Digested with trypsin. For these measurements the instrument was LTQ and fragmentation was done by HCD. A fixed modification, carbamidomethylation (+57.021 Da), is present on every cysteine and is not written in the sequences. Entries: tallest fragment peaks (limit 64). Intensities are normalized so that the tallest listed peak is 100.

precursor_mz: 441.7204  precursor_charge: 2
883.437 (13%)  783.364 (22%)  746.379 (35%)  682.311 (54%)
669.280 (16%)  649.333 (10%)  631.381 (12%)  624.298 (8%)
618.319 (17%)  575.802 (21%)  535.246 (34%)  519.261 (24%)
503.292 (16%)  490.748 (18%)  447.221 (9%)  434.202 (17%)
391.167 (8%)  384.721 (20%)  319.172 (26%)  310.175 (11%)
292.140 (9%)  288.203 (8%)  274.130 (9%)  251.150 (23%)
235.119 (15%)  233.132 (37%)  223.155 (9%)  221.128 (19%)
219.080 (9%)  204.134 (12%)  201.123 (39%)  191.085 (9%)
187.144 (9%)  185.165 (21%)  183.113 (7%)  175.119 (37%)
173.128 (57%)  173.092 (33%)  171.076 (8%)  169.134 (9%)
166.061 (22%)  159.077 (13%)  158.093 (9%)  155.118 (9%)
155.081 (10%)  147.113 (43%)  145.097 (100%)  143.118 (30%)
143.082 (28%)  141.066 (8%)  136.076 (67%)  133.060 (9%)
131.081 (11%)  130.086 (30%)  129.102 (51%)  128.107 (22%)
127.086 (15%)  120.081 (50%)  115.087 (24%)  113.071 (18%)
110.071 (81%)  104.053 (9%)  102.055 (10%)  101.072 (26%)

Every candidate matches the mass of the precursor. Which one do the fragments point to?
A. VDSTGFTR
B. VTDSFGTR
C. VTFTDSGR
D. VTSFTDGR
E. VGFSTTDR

C, that is, VTFTDSGR.

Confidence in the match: confident
Peak identities:
a2	173.128
y6	682.311
Imm-F	120.081
b2	201.123
y1	175.119
y5	535.246
y3	319.172
y7	783.364
y4	434.202
y1-NH3	158.093
b2-H2O	183.113